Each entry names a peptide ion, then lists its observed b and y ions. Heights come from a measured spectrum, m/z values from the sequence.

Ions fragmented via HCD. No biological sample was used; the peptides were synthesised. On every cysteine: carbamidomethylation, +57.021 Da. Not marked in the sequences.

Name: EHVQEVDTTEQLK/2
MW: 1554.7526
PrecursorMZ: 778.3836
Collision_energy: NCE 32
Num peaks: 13
147.113 9 y1
260.197 12 y2
267.109 100 b2
366.177 47 b3
388.255 11 y3
494.236 9 b4
713.862 9 y12++
719.393 19 y6
834.420 23 y7
933.489 18 y8
1062.531 29 y9
1190.590 34 y10
1289.658 46 y11

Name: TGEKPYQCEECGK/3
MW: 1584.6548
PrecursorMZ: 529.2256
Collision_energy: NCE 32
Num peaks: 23
147.113 11 y1
159.076 47 b2
204.134 23 y2
288.119 12 b3
338.669 7 b6++
364.165 41 y3
391.644 17 y6++
402.698 12 b7++
416.214 7 b4
482.713 4 b8++
493.208 41 y4
513.267 3 b5
585.731 35 y9++
622.250 48 y5
649.779 40 y10++
676.330 29 b6
714.300 26 y11++
742.811 100 y12++
782.281 96 y6
804.389 15 b7
910.339 11 y7
1073.403 6 y8
1170.455 50 y9

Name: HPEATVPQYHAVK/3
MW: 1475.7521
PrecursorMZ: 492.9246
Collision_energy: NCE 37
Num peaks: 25
147.113 39 y1
227.642 2 y4++
235.119 100 b2
246.181 14 y2
268.627 2 b5++
309.174 4 y5++
317.218 26 y3
318.161 3 b6++
364.162 14 b3
421.730 42 y7++
435.199 41 b4
454.277 40 y4
512.248 3 b9++
536.246 77 b5
557.306 2 y10++
580.778 2 b10++
616.296 1 b11++
635.315 33 b6
732.367 1 b7
745.399 24 y6
842.452 74 y7
860.426 4 b8
941.520 2 y8
1023.489 3 b9
1113.605 2 y10

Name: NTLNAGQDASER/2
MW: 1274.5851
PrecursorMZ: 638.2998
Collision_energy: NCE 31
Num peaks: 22
175.119 6 y1
216.098 38 b2
304.162 2 y2
329.182 13 b3
353.162 1 y6++
381.672 1 y7++
391.194 8 y3
417.191 1 y8++
443.225 5 b4
462.231 17 y4
474.212 2 y9++
514.262 8 b5
530.755 4 y10++
571.283 1 b6
577.258 17 y5
581.278 1 y11++
705.316 10 y6
762.338 66 y7
833.375 49 y8
947.418 100 y9
1060.502 35 y10
1161.549 1 y11

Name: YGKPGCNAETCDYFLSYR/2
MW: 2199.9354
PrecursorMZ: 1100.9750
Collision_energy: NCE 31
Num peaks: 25
175.119 17 y1
338.182 7 y2
349.187 13 b3
425.214 26 y3
446.240 5 b4
503.261 3 b5
538.298 15 y4
663.292 5 b6
685.367 15 y5
777.335 3 b7
848.430 45 y6
926.885 100 y15++
963.457 10 y7
977.415 6 b9
990.933 35 y16++
1019.443 11 y17++
1078.462 3 b10
1123.488 20 y8
1224.535 45 y9
1353.578 36 y10
1424.615 22 y11
1538.658 21 y12
1698.689 5 y13
1755.710 16 y14
1852.763 71 y15

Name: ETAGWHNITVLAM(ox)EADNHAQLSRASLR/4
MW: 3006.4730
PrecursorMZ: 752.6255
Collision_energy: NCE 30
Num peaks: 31
175.119 21 y1
231.098 3 b2
268.168 5 y7+++
455.214 4 b8++
480.255 19 y13+++
501.296 14 y9++
505.738 6 b9++
523.269 15 y14+++
555.272 13 b10++
569.826 13 y10++
572.281 23 y15+++
595.960 34 y16+++
611.814 5 b11++
626.847 68 y11++
633.655 29 y17+++
647.333 7 b12++
666.678 5 y18+++
682.294 6 b6
684.361 53 y12++
719.879 89 y13++
784.400 100 y14++
821.756 7 y22+++
857.918 81 y15++
893.437 100 y16++
909.421 19 b8
926.468 18 y25+++
949.979 47 y17++
999.513 17 y18++
1010.469 21 b9
1109.537 35 b10
1222.621 15 b11

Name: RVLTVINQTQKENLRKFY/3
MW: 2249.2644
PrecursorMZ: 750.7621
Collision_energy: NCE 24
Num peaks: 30
182.081 5 y1
329.150 6 y2
398.756 13 b7++
457.245 19 y3
462.785 12 b8++
513.309 18 b9++
549.309 24 y8++
569.377 36 b5
613.338 31 y9++
613.346 31 y4
641.385 100 b11++
663.862 22 y10++
682.461 39 b6
705.907 34 b12++
726.430 8 y5
727.891 16 y11++
762.928 10 b13++
784.913 20 y12++
796.504 30 b7
840.473 27 y6
841.455 15 y13++
897.521 21 b15++
924.562 20 b8
961.568 10 b16++
969.515 51 y7
1025.610 17 b9
1047.589 17 y17++
1097.610 33 y8
1225.669 16 y9
1326.716 13 y10

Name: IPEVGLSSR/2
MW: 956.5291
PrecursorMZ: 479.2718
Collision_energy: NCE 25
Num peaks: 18
175.119 1 y1
211.144 4 b2
231.637 1 y4++
260.148 1 y5++
262.151 1 y2
309.682 1 y6++
340.187 3 b3
349.183 2 y3
374.203 1 y7++
422.730 100 y8++
439.255 2 b4
462.267 1 y4
496.277 1 b5
519.289 11 y5
609.361 1 b6
618.357 9 y6
747.400 10 y7
844.452 8 y8

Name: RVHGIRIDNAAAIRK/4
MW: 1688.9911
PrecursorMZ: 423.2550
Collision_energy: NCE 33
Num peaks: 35
147.113 3 y1
197.121 4 b3++
208.653 1 y3++
225.632 1 b4++
240.486 1 b6+++
244.171 5 y4++
256.177 2 b2
278.180 1 b7+++
279.690 4 y5++
282.174 1 b5++
303.214 4 y2
315.208 1 y6++
316.523 14 b8+++
354.537 11 b9+++
378.216 1 b10+++
393.236 1 b3
414.254 1 y11+++
416.298 15 y3
416.767 1 b7++
450.257 1 b4
474.280 43 b8++
478.948 1 y13+++
487.335 49 y4
515.302 1 b14+++
531.302 100 b9++
558.372 18 y5
563.341 1 b5
564.336 1 y10++
566.820 29 b10++
602.339 7 b11++
620.878 1 y11++
637.857 1 b12++
649.389 2 y12++
694.399 1 b13++
743.452 1 y7

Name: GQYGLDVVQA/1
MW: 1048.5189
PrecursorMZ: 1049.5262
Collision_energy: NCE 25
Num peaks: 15
186.087 3 b2
218.114 11 y2
317.182 9 y3
349.151 5 b3
406.172 5 b4
416.250 2 y4
519.256 16 b5
531.277 6 y5
634.283 25 b6
644.361 3 y6
701.383 6 y7
733.352 100 b7
832.420 97 b8
864.446 19 y8
960.479 39 b9

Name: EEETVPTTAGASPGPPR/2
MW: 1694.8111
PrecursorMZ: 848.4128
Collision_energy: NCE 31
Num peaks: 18
175.119 1 y1
259.092 6 b2
369.224 1 y3
388.135 4 b3
489.183 6 b4
506.265 1 y11++
523.299 5 y5
554.791 6 y12++
588.251 3 b5
610.331 2 y6
681.368 2 y7
738.389 6 y8
809.426 4 y9
910.474 3 y10
1011.522 3 y11
1108.575 100 y12
1207.643 3 y13
1308.691 1 y14

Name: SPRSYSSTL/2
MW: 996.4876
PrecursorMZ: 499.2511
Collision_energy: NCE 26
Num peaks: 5
132.102 84 y1
233.150 75 y2
678.321 39 b6
765.353 87 b7
866.400 100 b8

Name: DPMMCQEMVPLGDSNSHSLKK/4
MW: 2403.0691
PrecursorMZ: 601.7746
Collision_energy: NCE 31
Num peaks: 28
147.113 7 y1
213.087 2 b2
275.208 3 y2
344.127 4 b3
388.292 1 y3
428.230 36 y12+++
450.749 3 y8++
475.168 3 b4
475.324 3 y4
508.262 1 y9++
536.773 19 y10++
593.315 18 y11++
612.383 1 y5
635.199 4 b5
641.841 100 y12++
691.375 6 y13++
699.415 2 y6
756.896 1 y14++
763.257 6 b6
821.417 1 y15++
892.300 28 b7
900.490 3 y8
1015.517 1 y9
1023.340 16 b8
1072.538 9 y10
1122.409 3 b9
1185.622 2 y11
1282.675 1 y12